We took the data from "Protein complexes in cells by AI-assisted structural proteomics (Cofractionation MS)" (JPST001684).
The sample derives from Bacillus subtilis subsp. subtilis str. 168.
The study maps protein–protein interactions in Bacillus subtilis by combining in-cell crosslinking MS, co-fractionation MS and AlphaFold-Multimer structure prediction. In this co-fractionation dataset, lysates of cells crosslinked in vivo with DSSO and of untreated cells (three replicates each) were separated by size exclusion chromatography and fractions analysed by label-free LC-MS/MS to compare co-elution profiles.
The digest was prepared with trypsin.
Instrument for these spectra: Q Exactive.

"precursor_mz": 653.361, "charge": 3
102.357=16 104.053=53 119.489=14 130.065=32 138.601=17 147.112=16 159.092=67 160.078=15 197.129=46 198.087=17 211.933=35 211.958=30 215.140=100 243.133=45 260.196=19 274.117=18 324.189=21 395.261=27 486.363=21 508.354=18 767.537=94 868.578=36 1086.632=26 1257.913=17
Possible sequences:
#1 EIVESWQSMTPALLLLK [0.90]
Modified residues: none
Elemental formula: C90H148N20O26S
Theoretical neutral mass: 1957.0594 Da
Explained intensity: 65%
Protein match: Uncharacterized protein YccF (yccF, O34478)
Stretches of unproven order: E1-I2, V3-M9, P11-L13
Labelled peaks: {"Imm-M": 104.053, "y1": 147.112, "Imm-W": 159.092, "a2": 215.140, "b2": 243.133, "y2": 260.196, "internal-SW": 274.117, "b3-H2O": 324.189, "internal-PALL": 395.261, "y4": 486.363, "y7": 767.537, "y8": 868.578}